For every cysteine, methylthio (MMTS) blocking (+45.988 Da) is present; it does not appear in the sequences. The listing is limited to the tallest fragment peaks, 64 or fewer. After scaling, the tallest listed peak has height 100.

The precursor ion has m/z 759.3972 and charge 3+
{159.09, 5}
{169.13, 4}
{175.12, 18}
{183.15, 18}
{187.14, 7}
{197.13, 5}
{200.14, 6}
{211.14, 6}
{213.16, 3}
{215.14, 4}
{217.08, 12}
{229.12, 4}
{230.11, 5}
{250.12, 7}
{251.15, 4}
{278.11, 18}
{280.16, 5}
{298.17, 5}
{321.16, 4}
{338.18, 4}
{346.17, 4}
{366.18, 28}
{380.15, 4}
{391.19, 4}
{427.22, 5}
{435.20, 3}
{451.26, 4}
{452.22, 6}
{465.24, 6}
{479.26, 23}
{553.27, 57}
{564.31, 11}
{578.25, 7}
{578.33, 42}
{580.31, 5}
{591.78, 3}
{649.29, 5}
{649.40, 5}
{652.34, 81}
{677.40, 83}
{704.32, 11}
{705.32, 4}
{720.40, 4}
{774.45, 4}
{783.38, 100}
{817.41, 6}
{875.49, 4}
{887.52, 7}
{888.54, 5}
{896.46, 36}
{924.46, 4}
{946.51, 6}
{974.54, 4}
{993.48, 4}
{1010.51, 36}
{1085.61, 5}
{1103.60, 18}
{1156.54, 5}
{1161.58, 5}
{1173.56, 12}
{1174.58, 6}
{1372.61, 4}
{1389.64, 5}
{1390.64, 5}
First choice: IDHIVVPLSEYNLMVTNYR (99%)
Elemental formula: C103H162N26O30S
Error: +1.2 ppm
Backbone bonds with an ion: 16 of 18
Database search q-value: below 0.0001
Protein: Nuclear migration protein NUM1 (NUM1, Q00402)
Protein positions: 1900-1918
Measured neutral mass: 2275.170 Da
Peak annotations: 175.12 y1, 338.18 y2, 452.22 y3, 553.27 y4, 652.34 y5, 783.38 y6, 896.46 y7, 1010.51 y8, 1173.56 y9, 1389.64 y11, 229.12 b2, 366.18 b3, 479.26 b4, 578.33 b5, 677.40 b6, 774.45 b7, 887.52 b8, 1103.60 b10, 321.16 y2-NH3, 435.20 y3-NH3, 993.48 y8-NH3, 1156.54 y9-NH3, 1372.61 y11-NH3, 451.26 a4, 649.40 a6, 169.13 int(VP-CO), 183.15 int(PL-CO), 197.13 int(VP), 211.14 int(PL), 213.16 int(IV), 217.08 int(SE), 250.12 int(YN-CO), 251.15 int(HI), 278.11 int(YN), 280.16 int(PLS-H2O), 298.17 int(PLS), 380.15 int(SEY), 391.19 int(YNL), 427.22 int(PLSE), 704.32 int(PLSEYN), 1390.64 y11 M+1

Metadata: Sample source (organism): Saccharomyces cerevisiae. Recorded for this sample: material: whole cell lysate, affinity pulldown eluate; medium: YPD; time: mid-exponential phase. The proteins were cleaved with trypsin. Spectra were acquired on Q Exactive.